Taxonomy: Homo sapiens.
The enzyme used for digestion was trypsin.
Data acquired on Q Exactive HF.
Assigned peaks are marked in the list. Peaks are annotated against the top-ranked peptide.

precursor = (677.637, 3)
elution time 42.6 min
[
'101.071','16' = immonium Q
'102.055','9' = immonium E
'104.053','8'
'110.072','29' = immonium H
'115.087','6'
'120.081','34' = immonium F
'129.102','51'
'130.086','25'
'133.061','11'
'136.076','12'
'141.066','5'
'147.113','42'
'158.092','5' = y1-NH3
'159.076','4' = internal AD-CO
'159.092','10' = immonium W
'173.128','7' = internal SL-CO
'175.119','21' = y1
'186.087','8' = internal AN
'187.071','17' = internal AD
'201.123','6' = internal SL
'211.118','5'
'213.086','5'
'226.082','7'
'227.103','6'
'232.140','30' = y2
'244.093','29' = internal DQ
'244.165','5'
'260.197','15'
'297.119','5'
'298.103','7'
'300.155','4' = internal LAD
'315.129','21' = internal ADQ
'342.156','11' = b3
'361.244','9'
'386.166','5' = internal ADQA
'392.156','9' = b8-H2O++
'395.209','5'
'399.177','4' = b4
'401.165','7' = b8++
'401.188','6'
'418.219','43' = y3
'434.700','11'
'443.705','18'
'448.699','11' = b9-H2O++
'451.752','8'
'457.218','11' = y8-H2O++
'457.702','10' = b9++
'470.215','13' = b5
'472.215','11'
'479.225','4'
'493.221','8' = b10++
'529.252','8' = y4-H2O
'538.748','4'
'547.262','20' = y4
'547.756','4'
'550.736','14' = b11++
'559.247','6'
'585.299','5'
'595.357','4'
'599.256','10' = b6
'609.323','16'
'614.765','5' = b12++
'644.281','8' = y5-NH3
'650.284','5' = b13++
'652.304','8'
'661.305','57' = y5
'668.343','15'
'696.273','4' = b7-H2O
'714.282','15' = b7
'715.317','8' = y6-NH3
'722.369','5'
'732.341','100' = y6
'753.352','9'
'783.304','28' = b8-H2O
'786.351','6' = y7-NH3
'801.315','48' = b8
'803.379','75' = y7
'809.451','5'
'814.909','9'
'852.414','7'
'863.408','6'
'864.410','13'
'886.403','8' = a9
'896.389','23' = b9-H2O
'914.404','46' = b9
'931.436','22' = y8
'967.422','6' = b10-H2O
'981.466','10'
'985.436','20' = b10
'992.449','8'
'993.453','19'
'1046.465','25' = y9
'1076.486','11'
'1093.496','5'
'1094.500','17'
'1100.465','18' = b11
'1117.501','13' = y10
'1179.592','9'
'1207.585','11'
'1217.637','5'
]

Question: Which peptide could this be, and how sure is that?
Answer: FGHGAEDSLADQAANEWGR
Estimated probability: 0.99

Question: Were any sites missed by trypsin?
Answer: None present.

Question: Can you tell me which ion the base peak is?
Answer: The m/z 732.341 peak is y6, meaning the last 6 residues (ANEWGR), charge 1+.

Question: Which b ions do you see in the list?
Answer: b3, b4, b5, b6, b7, b8, b9, b10, b11, b12 and b13.

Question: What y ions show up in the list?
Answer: y1, y2, y3, y4, y5, y6, y7, y8, y9 and y10.